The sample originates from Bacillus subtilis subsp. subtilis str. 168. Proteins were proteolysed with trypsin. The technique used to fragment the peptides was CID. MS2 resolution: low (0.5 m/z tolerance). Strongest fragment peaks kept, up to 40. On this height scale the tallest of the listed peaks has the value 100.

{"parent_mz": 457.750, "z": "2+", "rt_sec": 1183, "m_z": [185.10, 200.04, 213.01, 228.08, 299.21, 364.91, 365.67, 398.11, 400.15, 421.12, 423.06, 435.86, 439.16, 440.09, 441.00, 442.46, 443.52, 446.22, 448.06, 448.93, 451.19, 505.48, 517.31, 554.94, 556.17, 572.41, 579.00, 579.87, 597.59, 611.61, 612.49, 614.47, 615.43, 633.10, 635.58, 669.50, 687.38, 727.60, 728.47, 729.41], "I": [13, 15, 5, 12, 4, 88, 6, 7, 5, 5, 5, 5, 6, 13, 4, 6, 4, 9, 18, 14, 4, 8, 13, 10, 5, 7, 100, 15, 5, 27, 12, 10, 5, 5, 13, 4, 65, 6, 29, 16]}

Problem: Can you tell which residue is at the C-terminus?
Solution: Lysine, symbol K.

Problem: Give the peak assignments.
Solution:
y4+	446.22
y5+	517.31
y7+	687.38
b2+	228.08
b4+	398.11
y7-H2O+	669.50
b5-H2O+	451.19
a2+	200.04

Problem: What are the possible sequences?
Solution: NIGLASPDK [0.98]

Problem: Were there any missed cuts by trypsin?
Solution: Zero missed sites.

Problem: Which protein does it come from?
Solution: DNA-directed RNA polymerase subunit beta' (rpoC, P37871), residues 11 to 19.

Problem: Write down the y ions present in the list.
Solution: y4, y5 and y7.

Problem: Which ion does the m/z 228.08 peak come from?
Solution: For m/z 228.08, the assignment is b2+: the first 2 residues (NI), charge 1+.